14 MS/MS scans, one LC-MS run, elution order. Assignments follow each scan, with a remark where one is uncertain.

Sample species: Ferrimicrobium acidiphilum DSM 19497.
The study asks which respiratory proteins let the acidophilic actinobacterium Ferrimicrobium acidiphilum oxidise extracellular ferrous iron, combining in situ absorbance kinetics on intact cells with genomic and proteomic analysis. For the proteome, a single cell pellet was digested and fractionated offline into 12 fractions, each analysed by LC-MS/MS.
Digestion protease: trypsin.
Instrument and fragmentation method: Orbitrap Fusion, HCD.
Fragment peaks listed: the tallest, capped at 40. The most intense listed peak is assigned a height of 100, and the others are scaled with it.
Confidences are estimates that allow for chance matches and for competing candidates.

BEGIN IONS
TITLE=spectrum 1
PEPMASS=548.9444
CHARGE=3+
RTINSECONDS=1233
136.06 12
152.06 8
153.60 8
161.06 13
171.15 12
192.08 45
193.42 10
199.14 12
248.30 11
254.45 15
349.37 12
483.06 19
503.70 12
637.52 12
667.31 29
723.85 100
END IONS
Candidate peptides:
* VVLADRNEEAGGEASK (confidence 60%)
Assigned peaks: {"171.15": "a2", "199.14": "b2", "667.31": "y13^2", "723.85": "y14^2"}

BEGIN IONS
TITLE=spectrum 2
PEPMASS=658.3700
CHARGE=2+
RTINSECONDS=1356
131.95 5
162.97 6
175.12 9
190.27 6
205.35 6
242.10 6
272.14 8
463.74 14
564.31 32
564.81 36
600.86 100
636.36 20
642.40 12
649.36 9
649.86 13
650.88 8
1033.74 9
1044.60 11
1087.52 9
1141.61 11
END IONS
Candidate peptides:
* DRTTTVPTAVVR (confidence 90%)
Assigned peaks: {"175.12": "y1", "272.14": "b2", "463.74": "b9-17^2", "600.86": "y11^2", "642.40": "y6", "649.36": "parent-18^2", "649.86": "parent-17^2", "1044.60": "y10", "1141.61": "b11"}

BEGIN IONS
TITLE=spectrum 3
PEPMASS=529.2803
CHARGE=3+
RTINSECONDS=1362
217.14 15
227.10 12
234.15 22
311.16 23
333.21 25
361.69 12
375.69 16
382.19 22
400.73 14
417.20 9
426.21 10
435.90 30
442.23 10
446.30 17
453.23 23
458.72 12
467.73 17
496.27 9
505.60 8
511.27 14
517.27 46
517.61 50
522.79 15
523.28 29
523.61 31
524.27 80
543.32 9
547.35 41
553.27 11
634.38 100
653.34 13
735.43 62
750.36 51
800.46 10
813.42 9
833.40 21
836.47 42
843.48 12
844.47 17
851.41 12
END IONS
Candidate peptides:
* MIHAAPETTSTIVSK (confidence 99%)
Assigned peaks: {"217.14": "a2", "227.10": "int. PE", "234.15": "y2", "311.16": "b6^2", "333.21": "y3", "375.69": "b7^2", "382.19": "b3", "417.20": "b8-18^2", "426.21": "b8^2", "446.30": "y4", "453.23": "b4", "467.73": "b9-18^2", "496.27": "a5", "522.79": "y10-18^2", "523.28": "parent-18^3", "523.61": "parent-18^3+i", "524.27": "b5", "547.35": "y5", "634.38": "y6", "735.43": "y7", "750.36": "b7", "833.40": "b8-18", "836.47": "y8", "851.41": "b8"}

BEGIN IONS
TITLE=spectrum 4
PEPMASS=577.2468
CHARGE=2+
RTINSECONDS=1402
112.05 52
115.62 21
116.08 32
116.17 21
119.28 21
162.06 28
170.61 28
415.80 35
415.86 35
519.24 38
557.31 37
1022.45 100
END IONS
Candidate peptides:
* MGEGM[Oxidation]LDEQK (confidence 55%)
Assigned peaks: {"519.24": "y4", "1022.45": "y9"}

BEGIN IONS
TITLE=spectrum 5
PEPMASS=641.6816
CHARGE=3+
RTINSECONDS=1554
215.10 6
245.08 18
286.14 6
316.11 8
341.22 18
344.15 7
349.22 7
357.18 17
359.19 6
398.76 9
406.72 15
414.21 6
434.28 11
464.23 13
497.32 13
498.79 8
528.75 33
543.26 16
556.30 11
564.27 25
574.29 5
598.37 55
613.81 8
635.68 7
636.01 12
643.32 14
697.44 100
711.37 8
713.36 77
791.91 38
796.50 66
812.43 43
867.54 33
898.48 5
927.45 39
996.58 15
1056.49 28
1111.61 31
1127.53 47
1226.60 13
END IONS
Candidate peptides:
* RAADEVAVDEAVVTRPPK (confidence 99%)
Assigned peaks: {"215.10": "int. VD", "245.08": "int. DE", "286.14": "int. AVD", "316.11": "int. ADE", "341.22": "y3", "344.15": "int. DEV", "349.22": "y6^2", "357.18": "b7^2", "398.76": "y7^2", "406.72": "b8^2", "414.21": "b4", "434.28": "y8^2", "464.23": "b9^2", "497.32": "y4", "498.79": "y9^2", "528.75": "b10^2", "556.30": "y10^2", "564.27": "b11^2", "598.37": "y5", "613.81": "b12^2", "635.68": "parent-18^3", "636.01": "parent-17^3", "697.44": "y6", "713.36": "b7", "791.91": "b15^2", "796.50": "y7", "812.43": "b8", "867.54": "y8", "927.45": "b9", "996.58": "y9", "1056.49": "b10", "1111.61": "y10", "1127.53": "b11", "1226.60": "b12"}

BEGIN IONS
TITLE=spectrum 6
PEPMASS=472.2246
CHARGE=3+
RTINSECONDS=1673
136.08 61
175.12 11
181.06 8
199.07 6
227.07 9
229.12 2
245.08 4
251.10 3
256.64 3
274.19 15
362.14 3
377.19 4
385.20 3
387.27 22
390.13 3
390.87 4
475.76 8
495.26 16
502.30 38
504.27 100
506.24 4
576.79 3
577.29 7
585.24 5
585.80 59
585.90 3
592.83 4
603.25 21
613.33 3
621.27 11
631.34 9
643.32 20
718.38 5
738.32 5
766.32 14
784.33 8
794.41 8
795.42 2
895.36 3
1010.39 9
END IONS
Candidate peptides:
* EDYGRYEDIVR (confidence 99%)
Assigned peaks: {"136.08": "imm. Y", "175.12": "y1", "227.07": "b2-18", "229.12": "int. DI", "245.08": "b2", "274.19": "y2", "377.19": "int. YGR", "387.27": "y3", "390.13": "b3-18", "390.87": "y9^3", "475.76": "y7^2", "495.26": "y8-18^2", "502.30": "y4", "504.27": "y8^2", "506.24": "int. GRYE", "576.79": "y9-18^2", "585.80": "y9^2", "603.25": "b5-18", "621.27": "b5", "631.34": "y5", "643.32": "y10^2", "766.32": "b6-18", "784.33": "b6", "794.41": "y6", "895.36": "b7-18", "1010.39": "b8-18"}

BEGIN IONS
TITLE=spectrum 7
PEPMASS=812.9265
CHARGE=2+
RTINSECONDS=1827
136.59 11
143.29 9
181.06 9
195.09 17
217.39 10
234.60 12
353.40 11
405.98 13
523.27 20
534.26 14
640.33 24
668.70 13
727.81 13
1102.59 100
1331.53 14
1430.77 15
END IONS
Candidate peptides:
* GHTQVPSASLIPFDR (confidence 60%)
Assigned peaks: {"195.09": "b2", "523.27": "b5", "534.26": "y4", "1102.59": "y10", "1430.77": "y13"}

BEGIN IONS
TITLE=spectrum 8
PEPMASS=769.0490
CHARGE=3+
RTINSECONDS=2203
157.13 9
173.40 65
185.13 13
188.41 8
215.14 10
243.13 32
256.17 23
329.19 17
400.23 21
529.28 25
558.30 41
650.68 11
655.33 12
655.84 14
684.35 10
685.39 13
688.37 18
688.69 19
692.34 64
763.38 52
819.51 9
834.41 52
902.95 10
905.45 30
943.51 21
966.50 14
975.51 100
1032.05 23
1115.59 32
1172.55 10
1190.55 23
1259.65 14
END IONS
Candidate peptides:
* AIAVGADAVM[Oxidation]MGSPLAAAYEAPGR (confidence 50%)
* AIAVGADAVMM[Oxidation]GSPLAAAYEAPGR (confidence 40%)
Same sequence; the site is what is uncertain.
Assigned peaks under the best match: {"157.13": "a2", "185.13": "b2", "256.17": "b3", "329.19": "y3", "400.23": "y4", "529.28": "y5", "558.30": "y11^2", "692.34": "y6", "763.38": "y7", "834.41": "y8", "905.45": "y9", "1115.59": "y11", "1172.55": "b13-18", "1190.55": "b13", "1259.65": "y13"}

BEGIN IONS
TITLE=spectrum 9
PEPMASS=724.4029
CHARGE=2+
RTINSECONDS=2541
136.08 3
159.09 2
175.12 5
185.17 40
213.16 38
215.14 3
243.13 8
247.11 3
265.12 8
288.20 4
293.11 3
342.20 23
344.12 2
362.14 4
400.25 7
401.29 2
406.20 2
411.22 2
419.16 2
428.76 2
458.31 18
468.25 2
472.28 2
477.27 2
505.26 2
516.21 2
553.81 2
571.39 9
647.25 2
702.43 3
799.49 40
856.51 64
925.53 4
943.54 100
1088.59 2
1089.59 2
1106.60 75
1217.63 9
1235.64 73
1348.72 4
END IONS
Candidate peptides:
* VLEYSGPMLGLLR (confidence 99%)
Assigned peaks: {"136.08": "imm. Y", "175.12": "y1", "185.17": "a2", "213.16": "b2", "215.14": "int. LE-28", "243.13": "int. LE", "265.12": "int. EY-28", "288.20": "y2", "293.11": "int. EY", "342.20": "b3", "400.25": "y7^2", "401.29": "y3", "406.20": "int. LEY", "428.76": "y8^2", "458.31": "y4", "472.28": "y9^2", "477.27": "a4", "505.26": "b4", "553.81": "y10^2", "571.39": "y5", "702.43": "y6", "799.49": "y7", "856.51": "y8", "925.53": "y9-18", "943.54": "y9", "1088.59": "y10-18", "1089.59": "y10-18+i", "1106.60": "y10", "1217.63": "y11-18", "1235.64": "y11", "1348.72": "y12"}

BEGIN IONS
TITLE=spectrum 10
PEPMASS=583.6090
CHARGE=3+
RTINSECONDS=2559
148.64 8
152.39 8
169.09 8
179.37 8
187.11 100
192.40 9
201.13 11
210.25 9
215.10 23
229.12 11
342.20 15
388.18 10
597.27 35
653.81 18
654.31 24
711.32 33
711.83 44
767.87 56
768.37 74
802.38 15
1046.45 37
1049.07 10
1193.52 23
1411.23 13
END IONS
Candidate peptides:
* DVLDLFDEFDQHQK (confidence 90%)
Assigned peaks: {"187.11": "a2", "215.10": "b2", "229.12": "int. LD", "342.20": "int. LDL", "597.27": "y9^2", "653.81": "y10^2", "711.32": "y11^2", "711.83": "y11^2+i", "767.87": "y12^2", "768.37": "y12^2+i", "802.38": "y6", "1046.45": "y8", "1193.52": "y9"}

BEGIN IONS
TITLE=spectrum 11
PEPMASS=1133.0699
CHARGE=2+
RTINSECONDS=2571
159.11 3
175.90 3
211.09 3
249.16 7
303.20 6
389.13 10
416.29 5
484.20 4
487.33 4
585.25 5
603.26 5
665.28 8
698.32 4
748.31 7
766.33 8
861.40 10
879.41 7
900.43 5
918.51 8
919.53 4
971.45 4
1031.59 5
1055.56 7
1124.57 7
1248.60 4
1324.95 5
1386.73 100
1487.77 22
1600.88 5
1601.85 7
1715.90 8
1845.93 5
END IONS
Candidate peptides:
* YLSGEDLTPEELSC[Carbamidomethyl]ALALGVK (confidence 90%)
Assigned peaks: {"249.16": "a2", "303.20": "y3", "389.13": "int. SGED", "416.29": "y4", "487.33": "y5", "665.28": "b6", "861.40": "b8-18", "879.41": "b8", "918.51": "y9", "1031.59": "y10", "1124.57": "parent-17^2", "1386.73": "y13", "1487.77": "y14", "1600.88": "y15", "1715.90": "y16"}

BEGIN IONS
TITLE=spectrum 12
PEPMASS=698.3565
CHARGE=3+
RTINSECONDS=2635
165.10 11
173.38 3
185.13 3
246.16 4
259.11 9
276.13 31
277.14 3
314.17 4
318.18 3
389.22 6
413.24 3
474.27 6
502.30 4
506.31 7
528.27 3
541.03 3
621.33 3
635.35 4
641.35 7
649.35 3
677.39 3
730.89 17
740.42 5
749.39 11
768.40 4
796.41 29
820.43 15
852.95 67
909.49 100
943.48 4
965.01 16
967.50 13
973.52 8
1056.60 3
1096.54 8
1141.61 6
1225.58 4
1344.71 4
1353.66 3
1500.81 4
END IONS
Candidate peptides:
* IAEVVEVQEEFANEFIAR (confidence 99%)
Assigned peaks: {"185.13": "b2", "246.16": "y2", "314.17": "b3", "318.18": "y5^2", "413.24": "b4", "506.31": "y4", "635.35": "y5", "641.35": "b6", "740.42": "b7", "749.39": "y6", "820.43": "y7", "967.50": "y8", "1096.54": "y9", "1225.58": "y10"}
Probably co-isolated: FQILMYRPLYFFGVGNK [z=3] - b2 276.13, b3 389.22, b4 502.30, b6 796.41, y10 1141.61

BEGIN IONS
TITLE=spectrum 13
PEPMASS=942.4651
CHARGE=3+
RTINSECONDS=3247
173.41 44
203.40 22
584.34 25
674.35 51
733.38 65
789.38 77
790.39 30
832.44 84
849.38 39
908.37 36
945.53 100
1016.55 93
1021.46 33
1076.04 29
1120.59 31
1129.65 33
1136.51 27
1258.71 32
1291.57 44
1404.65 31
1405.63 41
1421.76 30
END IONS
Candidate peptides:
* FEAGGVLDPEEM[Oxidation]IYELAIVDLTDAAK (confidence 90%)
Assigned peaks: {"674.35": "b7", "733.38": "y7", "789.38": "b8", "832.44": "y8", "945.53": "y9", "1016.55": "y10", "1129.65": "y11", "1258.71": "y12", "1291.57": "b12", "1404.65": "b13", "1421.76": "y13"}

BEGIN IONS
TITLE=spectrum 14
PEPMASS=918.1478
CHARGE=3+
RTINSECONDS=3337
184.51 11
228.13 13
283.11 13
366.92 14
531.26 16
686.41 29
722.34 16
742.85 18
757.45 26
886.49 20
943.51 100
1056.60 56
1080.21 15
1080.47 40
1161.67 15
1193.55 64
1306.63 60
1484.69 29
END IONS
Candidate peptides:
* VQINEWLEEVDELVIGEAPIESLK (confidence 90%)
Assigned peaks: {"228.13": "b2", "686.41": "y6", "757.45": "y7", "886.49": "y8", "943.51": "y9", "1056.60": "y10", "1484.69": "b12"}